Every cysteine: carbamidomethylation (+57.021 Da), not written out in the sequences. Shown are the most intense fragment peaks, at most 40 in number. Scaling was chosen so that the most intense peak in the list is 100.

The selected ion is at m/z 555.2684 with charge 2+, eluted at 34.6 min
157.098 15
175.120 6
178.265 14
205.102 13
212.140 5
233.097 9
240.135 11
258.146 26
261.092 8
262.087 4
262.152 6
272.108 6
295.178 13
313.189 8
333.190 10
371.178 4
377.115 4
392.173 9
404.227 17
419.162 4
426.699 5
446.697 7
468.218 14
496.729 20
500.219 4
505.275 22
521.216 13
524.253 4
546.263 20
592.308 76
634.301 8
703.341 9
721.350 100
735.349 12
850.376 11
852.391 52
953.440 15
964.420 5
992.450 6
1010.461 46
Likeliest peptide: VGTMESTAASR [confident]
Modified residues: none
Molecular formula: C43H76N14O18S
Theoretical neutral mass: 1108.5183 Da
Mass error: +3.6 ppm
Taxon: Rhizobium etli
Order not fixed by the main ion series: none
Marked peaks:
b2	157.098
y1	175.120
internal TM-CO	205.102
internal TM	233.097
b3-H2O	240.135
b3	258.146
internal ME	261.092
y2	262.152
y3	333.190
b4-H2O	371.178
y4	404.227
internal GTME	419.162
y8^2	426.699
y9-H2O^2	468.218
y10-H2O^2	496.729
b5-H2O	500.219
y5	505.275
parent-H2O^2	546.263
y6	592.308
y7-H2O	703.341
y7	721.350
y8	852.391
y9	953.440
y10-H2O	992.450
y10	1010.461
Likely interfering peptide: M(+15.99)NDTIEGCR, charge 2, m/z 556.23; its peaks: b2 262.087, b3 377.115, y3 392.173, y4 521.216, y5 634.301, y6 735.349, y7 850.376, y8 964.420

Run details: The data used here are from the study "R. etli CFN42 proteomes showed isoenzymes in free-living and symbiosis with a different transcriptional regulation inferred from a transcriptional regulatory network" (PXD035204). Species: Rhizobium etli CFN 42. Experimental condition: strain: CFN42; material: bacteroids from root nodules; setting: symbiosis with Phaseolus vulgaris; time: 18 days post-inoculation. Protein cleavage by trypsin. Precursors were fragmented using HCD; instrument: LTQ.